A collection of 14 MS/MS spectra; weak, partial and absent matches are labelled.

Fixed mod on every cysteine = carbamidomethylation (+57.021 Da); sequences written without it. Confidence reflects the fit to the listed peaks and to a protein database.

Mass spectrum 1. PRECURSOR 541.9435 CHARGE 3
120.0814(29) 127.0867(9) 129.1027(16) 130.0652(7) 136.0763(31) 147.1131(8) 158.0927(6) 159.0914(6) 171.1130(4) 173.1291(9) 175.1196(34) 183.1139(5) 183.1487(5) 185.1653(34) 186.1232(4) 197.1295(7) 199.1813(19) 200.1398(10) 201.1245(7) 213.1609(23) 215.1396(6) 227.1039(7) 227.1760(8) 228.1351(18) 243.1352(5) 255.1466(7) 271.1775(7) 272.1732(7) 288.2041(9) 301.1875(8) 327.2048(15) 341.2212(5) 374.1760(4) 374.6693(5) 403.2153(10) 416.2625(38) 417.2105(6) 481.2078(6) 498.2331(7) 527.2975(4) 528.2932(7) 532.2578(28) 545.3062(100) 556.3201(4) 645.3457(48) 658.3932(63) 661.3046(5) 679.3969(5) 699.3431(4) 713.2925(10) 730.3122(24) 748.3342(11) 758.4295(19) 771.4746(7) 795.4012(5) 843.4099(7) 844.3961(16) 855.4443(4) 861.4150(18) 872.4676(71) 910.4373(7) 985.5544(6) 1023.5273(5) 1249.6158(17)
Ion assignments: no assignments
Likeliest peptide: unknown

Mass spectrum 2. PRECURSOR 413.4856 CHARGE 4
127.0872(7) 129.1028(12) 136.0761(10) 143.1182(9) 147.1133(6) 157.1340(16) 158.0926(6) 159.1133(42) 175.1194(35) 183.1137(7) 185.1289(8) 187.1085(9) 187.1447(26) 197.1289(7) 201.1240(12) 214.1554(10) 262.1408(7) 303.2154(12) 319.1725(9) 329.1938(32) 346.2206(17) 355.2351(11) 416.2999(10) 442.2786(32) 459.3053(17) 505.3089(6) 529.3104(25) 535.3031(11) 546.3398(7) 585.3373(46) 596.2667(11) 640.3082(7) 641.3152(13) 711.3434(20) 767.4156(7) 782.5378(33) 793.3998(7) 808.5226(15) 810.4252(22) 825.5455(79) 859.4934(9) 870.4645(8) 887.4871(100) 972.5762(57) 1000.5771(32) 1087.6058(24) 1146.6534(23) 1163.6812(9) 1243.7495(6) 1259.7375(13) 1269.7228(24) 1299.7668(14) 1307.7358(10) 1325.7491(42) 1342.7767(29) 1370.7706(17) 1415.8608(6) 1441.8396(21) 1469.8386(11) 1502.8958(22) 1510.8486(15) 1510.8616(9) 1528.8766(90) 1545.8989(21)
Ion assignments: no assignments
Likeliest peptide: none found

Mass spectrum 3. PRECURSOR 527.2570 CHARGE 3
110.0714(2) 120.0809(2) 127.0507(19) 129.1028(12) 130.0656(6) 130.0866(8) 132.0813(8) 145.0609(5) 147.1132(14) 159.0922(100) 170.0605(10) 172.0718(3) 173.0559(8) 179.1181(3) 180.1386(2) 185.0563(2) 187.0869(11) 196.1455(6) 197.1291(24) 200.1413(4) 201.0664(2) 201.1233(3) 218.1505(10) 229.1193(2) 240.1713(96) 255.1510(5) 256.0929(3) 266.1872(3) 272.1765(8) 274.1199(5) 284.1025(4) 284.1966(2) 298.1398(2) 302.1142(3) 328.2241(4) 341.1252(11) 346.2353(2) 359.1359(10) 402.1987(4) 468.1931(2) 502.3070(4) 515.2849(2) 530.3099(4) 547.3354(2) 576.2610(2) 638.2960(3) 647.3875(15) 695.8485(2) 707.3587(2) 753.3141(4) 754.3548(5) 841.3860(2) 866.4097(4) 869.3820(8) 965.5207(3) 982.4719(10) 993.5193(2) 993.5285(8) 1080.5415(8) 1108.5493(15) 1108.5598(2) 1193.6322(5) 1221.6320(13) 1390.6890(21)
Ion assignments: no assignments
Likeliest peptide: unknown

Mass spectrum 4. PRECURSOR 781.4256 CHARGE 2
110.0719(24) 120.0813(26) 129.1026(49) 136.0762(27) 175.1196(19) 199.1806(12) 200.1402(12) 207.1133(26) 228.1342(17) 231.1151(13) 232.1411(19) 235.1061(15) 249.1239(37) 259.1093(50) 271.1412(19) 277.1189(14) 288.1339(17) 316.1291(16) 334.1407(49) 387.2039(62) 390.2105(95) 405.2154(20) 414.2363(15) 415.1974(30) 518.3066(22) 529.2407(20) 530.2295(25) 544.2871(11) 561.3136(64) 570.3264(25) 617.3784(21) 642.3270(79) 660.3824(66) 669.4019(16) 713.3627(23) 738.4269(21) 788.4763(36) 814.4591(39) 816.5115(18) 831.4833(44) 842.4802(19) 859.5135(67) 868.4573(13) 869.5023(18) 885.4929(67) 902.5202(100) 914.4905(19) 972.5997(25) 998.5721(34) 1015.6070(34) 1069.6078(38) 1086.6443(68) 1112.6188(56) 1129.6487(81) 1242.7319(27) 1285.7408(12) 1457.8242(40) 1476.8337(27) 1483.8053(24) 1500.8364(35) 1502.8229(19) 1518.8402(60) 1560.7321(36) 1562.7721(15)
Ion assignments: 175.1196 is y1 +R, 228.1342 is b2 +VQ, 561.3136 is b5 +GYI, 902.5202 is b8 +RKG, 1015.6070 is b9 +L, 415.1974 is y4-NH3, 529.2407 is y5-H2O, 530.2295 is y5-NH3, 642.3270 is y6-H2O, 544.2871 is b5-NH3, 885.4929 is b8-NH3, 998.5721 is b9-NH3, 1112.6188 is b10-H2O, 200.1402 is a2, 414.2363 is internal KGLD, 136.0762 is immonium Y
Likeliest peptide: VQGYIRKGLDEGAR (prob. 0.45); else something unlisted (prob. 0.55)

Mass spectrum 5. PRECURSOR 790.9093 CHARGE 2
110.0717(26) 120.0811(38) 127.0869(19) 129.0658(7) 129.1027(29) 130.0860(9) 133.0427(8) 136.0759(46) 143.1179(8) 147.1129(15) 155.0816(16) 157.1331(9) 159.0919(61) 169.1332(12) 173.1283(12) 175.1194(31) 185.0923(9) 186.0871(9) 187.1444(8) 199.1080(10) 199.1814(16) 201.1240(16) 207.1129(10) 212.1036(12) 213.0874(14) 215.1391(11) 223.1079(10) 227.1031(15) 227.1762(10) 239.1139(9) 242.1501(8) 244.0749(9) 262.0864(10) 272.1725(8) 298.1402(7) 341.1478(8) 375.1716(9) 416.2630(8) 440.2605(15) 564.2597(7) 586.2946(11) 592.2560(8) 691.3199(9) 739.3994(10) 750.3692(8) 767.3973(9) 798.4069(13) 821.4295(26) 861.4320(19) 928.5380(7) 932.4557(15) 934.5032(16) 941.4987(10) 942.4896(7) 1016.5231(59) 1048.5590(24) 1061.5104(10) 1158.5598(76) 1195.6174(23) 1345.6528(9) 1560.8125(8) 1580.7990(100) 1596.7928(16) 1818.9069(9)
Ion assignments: no assignments
Likeliest peptide: no peptide assigned

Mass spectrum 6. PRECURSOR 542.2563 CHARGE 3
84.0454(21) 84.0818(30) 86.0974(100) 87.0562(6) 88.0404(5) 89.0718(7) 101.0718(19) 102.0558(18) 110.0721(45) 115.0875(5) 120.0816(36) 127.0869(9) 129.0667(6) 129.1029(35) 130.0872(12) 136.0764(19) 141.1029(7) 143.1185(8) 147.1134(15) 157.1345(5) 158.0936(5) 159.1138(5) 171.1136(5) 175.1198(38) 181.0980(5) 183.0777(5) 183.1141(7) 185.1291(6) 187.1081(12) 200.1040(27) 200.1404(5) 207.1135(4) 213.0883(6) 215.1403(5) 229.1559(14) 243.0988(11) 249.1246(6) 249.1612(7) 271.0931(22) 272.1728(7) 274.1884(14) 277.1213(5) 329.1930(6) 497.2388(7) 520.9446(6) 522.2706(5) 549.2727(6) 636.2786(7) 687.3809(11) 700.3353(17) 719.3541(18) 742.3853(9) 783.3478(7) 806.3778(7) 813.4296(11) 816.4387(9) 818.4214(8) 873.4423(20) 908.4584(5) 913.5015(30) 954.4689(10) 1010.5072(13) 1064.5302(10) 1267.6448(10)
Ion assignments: no assignments
Likeliest peptide: no peptide assigned

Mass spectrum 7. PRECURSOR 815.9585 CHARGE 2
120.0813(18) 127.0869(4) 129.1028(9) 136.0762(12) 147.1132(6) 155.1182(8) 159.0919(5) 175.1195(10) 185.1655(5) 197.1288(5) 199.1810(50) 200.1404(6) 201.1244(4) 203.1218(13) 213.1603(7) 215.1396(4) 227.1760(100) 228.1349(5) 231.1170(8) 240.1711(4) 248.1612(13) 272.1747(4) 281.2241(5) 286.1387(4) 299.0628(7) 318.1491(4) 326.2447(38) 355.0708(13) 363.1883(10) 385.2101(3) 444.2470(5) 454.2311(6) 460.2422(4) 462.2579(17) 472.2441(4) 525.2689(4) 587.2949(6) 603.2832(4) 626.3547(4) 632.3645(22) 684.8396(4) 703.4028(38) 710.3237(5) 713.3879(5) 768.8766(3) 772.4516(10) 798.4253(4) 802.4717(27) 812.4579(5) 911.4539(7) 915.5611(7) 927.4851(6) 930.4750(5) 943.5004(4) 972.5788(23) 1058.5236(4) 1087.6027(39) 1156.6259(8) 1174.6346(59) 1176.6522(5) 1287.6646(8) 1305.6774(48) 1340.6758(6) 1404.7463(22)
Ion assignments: no assignments
Likeliest peptide: no confident match

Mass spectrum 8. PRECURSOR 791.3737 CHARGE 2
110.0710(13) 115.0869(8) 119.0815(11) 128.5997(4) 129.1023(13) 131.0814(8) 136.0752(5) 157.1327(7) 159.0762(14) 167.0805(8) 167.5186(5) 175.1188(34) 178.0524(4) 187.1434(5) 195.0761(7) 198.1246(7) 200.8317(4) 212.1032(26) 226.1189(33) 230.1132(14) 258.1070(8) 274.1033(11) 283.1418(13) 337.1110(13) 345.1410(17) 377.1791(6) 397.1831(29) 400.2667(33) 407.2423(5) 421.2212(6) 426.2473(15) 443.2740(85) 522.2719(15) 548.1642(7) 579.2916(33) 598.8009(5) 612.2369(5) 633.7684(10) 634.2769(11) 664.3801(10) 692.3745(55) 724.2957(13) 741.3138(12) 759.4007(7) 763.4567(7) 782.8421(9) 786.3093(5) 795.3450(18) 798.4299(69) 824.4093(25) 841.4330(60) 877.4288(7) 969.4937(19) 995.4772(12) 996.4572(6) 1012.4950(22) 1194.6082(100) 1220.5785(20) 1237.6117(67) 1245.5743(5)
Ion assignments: no assignments
Likeliest peptide: unknown

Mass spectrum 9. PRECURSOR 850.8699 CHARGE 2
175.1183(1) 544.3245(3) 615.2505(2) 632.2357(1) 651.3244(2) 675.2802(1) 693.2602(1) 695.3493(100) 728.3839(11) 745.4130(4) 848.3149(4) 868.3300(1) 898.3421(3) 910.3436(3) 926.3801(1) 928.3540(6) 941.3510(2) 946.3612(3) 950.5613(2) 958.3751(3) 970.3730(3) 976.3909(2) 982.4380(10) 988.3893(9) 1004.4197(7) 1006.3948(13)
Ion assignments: no assignments
Likeliest peptide: no confident match

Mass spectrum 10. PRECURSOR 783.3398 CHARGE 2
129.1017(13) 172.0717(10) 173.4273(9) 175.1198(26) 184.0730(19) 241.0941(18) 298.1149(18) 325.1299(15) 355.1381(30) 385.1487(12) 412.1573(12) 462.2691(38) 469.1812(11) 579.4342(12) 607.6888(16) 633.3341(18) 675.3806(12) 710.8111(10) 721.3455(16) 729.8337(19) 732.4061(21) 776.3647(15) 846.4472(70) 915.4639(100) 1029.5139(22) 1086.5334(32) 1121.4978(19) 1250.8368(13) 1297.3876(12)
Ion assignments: no assignments
Likeliest peptide: no reliable match

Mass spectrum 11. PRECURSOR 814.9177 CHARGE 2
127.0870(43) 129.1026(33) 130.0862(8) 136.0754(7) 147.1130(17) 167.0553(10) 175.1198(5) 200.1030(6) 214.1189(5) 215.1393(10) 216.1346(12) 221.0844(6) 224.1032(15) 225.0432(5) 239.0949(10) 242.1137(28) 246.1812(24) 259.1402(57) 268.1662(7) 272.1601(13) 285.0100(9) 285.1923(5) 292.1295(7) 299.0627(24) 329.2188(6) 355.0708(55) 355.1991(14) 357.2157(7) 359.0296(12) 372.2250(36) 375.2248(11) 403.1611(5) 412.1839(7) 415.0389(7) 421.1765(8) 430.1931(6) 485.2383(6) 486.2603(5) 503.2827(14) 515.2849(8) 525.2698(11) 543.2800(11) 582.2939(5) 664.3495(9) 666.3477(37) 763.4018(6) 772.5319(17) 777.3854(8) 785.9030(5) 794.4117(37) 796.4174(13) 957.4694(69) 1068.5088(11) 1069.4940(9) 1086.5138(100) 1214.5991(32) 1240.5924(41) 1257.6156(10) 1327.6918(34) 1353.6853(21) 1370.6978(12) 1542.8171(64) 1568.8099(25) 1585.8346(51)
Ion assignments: no assignments
Likeliest peptide: unknown

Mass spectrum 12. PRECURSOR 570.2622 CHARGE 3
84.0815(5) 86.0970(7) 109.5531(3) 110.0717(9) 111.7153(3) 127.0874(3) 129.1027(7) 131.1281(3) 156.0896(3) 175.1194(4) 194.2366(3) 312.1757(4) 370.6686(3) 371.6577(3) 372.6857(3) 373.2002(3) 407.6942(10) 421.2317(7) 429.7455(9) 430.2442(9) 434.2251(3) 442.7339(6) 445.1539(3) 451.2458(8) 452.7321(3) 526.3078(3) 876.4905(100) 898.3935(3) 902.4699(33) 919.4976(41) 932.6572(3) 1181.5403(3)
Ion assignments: no assignments
Likeliest peptide: unassigned

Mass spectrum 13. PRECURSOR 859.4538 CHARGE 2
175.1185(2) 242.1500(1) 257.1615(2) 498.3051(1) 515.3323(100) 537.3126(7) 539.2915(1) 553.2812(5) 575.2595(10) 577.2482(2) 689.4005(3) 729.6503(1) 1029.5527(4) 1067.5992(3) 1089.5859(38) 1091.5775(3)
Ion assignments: no assignments
Likeliest peptide: unknown

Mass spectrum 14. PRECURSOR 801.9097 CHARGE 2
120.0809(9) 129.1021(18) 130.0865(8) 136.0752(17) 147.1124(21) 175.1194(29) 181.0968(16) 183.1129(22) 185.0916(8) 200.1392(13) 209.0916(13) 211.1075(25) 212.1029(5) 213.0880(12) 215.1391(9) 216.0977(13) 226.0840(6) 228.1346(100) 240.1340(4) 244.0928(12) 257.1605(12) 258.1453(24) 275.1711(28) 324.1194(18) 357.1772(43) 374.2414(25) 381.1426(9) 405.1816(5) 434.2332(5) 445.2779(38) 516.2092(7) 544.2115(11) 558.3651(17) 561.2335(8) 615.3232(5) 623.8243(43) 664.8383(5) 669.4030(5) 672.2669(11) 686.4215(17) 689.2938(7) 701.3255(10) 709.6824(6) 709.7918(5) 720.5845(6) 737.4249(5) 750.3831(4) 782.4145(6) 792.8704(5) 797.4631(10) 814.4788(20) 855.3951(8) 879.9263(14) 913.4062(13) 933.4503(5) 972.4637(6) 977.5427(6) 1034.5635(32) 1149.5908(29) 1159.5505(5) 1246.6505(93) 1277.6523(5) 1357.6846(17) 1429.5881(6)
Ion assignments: no assignments
Likeliest peptide: unassigned

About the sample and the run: Sample: Enterobacter cloacae. Cells treated overnight with probe plus NV716 were bead-lysed, clicked to desthiobiotin-PEG3-azide and enriched on streptavidin. Proteins ran briefly into a NuPAGE gel and were trypsin digested. LC-MS/MS ran on a Q Exactive Plus with HCD, label-free quantification. Digestion enzyme: trypsin. Tandem mass spectra were obtained on Q Exactive Plus. The peak lists were processed by MaxQuant, which moves fragments of known charge to their 1+ m/z.